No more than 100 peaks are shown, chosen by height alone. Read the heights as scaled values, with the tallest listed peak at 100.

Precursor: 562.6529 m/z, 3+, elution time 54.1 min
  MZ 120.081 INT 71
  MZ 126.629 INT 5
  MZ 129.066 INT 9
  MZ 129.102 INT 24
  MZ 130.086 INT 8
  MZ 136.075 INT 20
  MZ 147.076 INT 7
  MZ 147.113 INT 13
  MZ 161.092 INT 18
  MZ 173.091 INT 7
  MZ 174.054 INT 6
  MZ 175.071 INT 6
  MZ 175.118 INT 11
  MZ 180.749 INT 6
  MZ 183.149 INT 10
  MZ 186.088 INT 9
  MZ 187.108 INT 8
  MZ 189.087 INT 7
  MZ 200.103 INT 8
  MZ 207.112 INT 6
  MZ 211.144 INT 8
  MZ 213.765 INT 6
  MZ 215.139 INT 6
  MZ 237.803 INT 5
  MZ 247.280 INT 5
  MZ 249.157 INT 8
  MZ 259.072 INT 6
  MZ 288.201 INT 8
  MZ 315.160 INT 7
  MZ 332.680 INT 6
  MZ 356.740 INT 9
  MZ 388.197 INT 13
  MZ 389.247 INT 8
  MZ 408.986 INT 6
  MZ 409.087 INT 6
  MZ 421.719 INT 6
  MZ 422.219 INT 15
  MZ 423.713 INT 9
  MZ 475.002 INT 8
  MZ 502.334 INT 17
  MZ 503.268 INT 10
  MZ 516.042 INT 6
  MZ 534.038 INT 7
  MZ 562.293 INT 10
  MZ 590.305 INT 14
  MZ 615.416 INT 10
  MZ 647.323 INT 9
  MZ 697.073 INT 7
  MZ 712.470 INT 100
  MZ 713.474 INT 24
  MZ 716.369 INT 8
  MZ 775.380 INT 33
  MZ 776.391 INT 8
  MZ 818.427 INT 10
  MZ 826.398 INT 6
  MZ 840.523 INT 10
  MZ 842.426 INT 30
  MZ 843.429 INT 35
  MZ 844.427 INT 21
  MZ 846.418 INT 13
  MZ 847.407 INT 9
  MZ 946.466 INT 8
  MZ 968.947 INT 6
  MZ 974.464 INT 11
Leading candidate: ARGAFSGQAQPLLTLR (confidence 0.99)
Modifications: none | Formula: C74H124N24O21 | Theoretical neutral mass: 1684.9373 Da | Precursor error: -0.2 ppm | Explained intensity: 54% | Organism: Mus musculus | Residues whose order the peaks leave open: A1-F5
Fragment matches:
imm. F 120.081
int. GA 129.066
y1 175.118
int. PL-CO 183.149
int. GQ 186.088
int. QA 200.103
int. PL 211.144
int. LT 215.139
y2 288.201
b7-H2O^2 315.160
y6^2 356.740
b8^2 388.197
y3 389.247
b9^2 423.713
y4 502.334
b5 503.268
b6 590.305
y5 615.416
b7 647.323
y6 712.470
y6 M+1 713.474
b8 775.380
a9 818.427
y7 840.523
b9 846.418
b10 974.464

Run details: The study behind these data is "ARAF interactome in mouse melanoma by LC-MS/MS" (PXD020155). Taxonomy: Mus musculus. Recorded for this sample: strain: NRAS-mutated mouse melanoma cells; material: cultured melanoma cells; medium: HAM F-12 with 10% fetal bovine serum; extract: anti-ARAF immunoprecipitation, on-bead tryptic digest. Cleavage enzyme: trypsin. MS instrument: Q Exactive HF-X | fragmentation: HCD.